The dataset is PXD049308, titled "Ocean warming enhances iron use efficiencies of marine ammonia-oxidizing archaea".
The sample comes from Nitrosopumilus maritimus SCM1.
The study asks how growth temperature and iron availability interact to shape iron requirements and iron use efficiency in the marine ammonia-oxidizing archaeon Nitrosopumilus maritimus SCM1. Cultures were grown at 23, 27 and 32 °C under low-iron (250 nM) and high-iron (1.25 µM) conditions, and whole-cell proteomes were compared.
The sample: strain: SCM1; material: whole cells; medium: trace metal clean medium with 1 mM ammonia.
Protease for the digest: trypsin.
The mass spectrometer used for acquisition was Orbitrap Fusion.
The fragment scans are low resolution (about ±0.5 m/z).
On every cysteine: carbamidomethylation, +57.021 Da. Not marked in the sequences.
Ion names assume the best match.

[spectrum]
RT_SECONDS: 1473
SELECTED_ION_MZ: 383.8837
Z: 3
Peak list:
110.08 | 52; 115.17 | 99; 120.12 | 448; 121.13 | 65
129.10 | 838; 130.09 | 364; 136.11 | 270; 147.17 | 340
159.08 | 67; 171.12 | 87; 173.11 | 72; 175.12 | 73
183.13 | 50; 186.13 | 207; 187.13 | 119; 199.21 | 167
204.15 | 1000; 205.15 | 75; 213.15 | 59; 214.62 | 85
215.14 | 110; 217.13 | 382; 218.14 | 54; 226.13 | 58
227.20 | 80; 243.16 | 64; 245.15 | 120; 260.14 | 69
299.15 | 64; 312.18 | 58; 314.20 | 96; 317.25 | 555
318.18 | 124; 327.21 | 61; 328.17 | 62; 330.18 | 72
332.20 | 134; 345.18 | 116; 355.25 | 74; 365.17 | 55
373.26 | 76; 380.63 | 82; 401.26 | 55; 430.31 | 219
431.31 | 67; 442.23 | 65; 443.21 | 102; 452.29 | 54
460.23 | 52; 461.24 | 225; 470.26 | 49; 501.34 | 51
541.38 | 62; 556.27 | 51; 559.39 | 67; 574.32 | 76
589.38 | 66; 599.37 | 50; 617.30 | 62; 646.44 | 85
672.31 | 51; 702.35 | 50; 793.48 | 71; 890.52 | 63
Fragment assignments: y1 +K 147.17; y2 +G 204.15; y3 +I 317.25; y4 +I 430.31; y5 +E 559.39; y6 +S 646.44; y7 +F 793.48; y8 +P 890.52; b2 +MK 260.14; y1-18 129.10; y2-18 186.13; y5-18 541.38; b2-17 243.16; b5-17 574.32; b6-18 702.35; Imm-F 120.12; y4 iso1 431.31
Best match: MKPFSEIIGK
Conf.: 99%
Other contenders: none in contention
Mods: none
Calculated mass: 1148.6264 Da
Explained intensity: 49%
Backbone bonds with an ion: 8 of 9
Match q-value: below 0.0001
Species: Nitrosopumilus maritimus